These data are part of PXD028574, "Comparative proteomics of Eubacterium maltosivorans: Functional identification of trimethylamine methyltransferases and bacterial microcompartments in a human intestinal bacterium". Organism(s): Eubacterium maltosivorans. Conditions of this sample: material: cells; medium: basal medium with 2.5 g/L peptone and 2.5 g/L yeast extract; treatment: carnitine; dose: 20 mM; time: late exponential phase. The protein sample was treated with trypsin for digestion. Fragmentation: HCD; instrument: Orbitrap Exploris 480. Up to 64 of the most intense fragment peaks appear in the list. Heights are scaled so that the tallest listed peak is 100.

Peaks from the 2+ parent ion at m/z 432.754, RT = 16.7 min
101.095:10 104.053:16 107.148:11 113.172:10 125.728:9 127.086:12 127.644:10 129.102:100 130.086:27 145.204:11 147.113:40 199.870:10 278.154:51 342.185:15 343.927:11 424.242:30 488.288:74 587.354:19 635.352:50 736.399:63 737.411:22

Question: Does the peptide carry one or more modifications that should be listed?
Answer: No modification to report.

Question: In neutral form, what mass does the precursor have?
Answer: Using (m/z − 1.00728) × 2, the mass is 863.493 Da.

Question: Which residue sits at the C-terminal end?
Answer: The residue is lysine (K).

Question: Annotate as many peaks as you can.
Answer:
147.113: y1 +K
278.154: y2 +M
488.288: y4 +PI
635.352: y5 +F
736.399: y6 +T
587.354: b5
129.102: y1-H2O
130.086: y1-NH3
424.242: precursor-NH3++
342.185: PIM internal
104.053: Imm-M

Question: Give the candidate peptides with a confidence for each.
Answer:
* KTFPIMK [confident, 99%]

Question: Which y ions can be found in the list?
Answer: y1, y2, y4, y5 and y6.

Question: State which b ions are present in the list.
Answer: b5.